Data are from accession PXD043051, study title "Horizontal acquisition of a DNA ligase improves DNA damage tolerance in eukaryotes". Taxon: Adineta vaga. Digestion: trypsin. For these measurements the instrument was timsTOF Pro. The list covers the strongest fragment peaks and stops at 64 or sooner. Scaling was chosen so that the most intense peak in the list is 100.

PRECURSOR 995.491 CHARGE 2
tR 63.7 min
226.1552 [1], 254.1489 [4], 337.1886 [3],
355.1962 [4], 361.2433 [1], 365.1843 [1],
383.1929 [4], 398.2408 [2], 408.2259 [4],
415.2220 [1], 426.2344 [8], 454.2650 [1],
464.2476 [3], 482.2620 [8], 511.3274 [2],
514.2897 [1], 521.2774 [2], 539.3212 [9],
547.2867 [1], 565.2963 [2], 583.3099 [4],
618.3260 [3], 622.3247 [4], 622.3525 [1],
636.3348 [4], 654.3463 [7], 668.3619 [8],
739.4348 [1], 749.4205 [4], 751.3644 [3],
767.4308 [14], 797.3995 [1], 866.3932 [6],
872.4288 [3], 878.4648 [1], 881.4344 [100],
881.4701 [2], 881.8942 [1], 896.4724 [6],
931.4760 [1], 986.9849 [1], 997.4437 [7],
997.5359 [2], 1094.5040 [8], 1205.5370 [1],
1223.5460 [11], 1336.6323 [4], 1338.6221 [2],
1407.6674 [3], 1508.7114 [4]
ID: EVPGVTAIEVEDETC(cam)TIK
Confidence: very high, 99%
Could also be: -
Modified residues: carbamidomethylation on C15
Chemical formula: C84H140N20O33S
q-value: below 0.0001
Precursor neutral mass: 1988.967 Da
Ions assigned:
y16^2 881.4344
b8 767.4308
y10 1223.5460
internal PGVTAI 539.3212
y9 1094.5040
b5 482.2620
internal PGVTA 426.2344
b7 654.3463
b9 896.4724
y7 866.3932
b7-18 636.3348
y5 622.3247
b4 383.1929
a4 355.1962
y11 1336.6323
y13 1508.7114
internal VPG 254.1489
b8-18 749.4205
b6 583.3099
y6 751.3644
b5-18 464.2476
y12 1407.6674
y16-18^2 872.4288
y4 521.2774
b6-18 565.2963
b9-18 878.4648
b4-18 365.1843
a8 739.4348
a5 454.2650
precursor-17^2 986.9849
internal TAIE 415.2220
y3 361.2433
y10-18 1205.5370